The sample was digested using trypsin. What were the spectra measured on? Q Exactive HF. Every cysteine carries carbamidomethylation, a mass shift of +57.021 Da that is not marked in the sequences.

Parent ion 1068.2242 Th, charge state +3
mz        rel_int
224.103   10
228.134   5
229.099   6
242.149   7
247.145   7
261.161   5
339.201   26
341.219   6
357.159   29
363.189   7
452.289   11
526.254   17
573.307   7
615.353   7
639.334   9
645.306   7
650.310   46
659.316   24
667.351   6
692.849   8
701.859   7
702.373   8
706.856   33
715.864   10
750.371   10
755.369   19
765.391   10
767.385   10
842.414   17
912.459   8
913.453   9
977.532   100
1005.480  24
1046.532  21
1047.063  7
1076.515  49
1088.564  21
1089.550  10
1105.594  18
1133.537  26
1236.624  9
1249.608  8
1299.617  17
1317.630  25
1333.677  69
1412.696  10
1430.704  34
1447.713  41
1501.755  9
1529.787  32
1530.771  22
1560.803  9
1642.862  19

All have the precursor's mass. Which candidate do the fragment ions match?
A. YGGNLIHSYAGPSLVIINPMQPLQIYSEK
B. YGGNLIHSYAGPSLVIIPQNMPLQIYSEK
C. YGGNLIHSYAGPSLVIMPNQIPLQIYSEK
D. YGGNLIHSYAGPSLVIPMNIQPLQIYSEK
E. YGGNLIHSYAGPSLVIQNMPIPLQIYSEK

Option A, YGGNLIHSYAGPSLVIINPMQPLQIYSEK. b and y ions matched to peaks: 23 for A, 19 for B, 18 for C, 19 for D and 18 for E.

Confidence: 99%
Identified fragments: {"y3+": 363.189, "y4+": 526.254, "y5+": 639.334, "y6+": 767.385, "y8+": 977.532, "y9+": 1105.594, "y10+": 1236.624, "y11+": 1333.677, "y11++": 667.351, "y12+": 1447.713, "y13+": 1560.803, "b7+": 755.369, "b8+": 842.414, "b9+": 1005.480, "b10+": 1076.515, "b11+": 1133.537, "b13+": 1317.630, "b13++": 659.316, "b14+": 1430.704, "b14++": 715.864, "b15+": 1529.787, "b15++": 765.391, "b16+": 1642.862, "y6-NH3+": 750.371, "y9-NH3+": 1088.564, "b13-H2O+": 1299.617, "b13-H2O++": 650.310, "b14-H2O+": 1412.696, "b14-H2O++": 706.856, "int. NL": 228.134, "int. PM": 229.099, "int. LQ": 242.149, "int. QPL": 339.201, "int. NLI": 341.219, "int. PMQ": 357.159, "int. PLQI": 452.289, "int. PLQIY": 615.353}